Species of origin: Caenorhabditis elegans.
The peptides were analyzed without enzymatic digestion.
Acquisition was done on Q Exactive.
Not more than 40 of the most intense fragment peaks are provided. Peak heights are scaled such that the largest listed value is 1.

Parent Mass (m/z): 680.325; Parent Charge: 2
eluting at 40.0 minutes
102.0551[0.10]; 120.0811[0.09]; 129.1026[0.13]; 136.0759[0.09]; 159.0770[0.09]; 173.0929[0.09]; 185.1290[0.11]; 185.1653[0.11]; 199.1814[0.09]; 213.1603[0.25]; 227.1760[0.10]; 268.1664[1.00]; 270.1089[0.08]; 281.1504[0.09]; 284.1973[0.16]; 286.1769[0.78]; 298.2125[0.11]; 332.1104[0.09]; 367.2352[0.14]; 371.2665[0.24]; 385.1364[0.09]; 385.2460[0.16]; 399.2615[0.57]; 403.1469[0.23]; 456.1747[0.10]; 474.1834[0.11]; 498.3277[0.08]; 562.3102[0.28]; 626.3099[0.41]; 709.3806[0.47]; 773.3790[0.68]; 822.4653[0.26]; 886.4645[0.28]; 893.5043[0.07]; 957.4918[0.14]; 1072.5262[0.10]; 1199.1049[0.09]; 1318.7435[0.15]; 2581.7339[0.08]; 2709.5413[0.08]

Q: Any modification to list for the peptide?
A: Yes, it has oxidation on M10 and amidation on the C-terminus.

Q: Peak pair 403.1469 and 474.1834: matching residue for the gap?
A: The spacing comes out at 71.0365. That corresponds to alanine (A), residue mass 71.0371.

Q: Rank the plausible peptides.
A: ASEDALFGTM[Oxidation]RF-[Amidated]
ID confidence: 99%

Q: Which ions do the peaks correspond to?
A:
102.06,immonium E
120.08,immonium F
159.08,b2
270.11,b3-H2O
332.11,int. SED
385.14,b4-H2O
403.15,b4
456.17,b5-H2O
474.18,b5
562.31,y5-CH4SO
626.31,y5
709.38,y6-CH4SO
773.38,y6
822.47,y7-CH4SO
886.46,y7
893.50,y8-CH4SO
957.49,y8
1072.53,y9

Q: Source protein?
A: FMRFamide-like neuropeptides 3 (flp-3, Q23212), residues 115 to 126.

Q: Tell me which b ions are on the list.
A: b2, b4 and b5.

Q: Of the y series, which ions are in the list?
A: y5, y6, y7, y8 and y9.

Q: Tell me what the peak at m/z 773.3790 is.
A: m/z 773.3790 is y6: the last 6 residues (FGTMRF), charge 1+.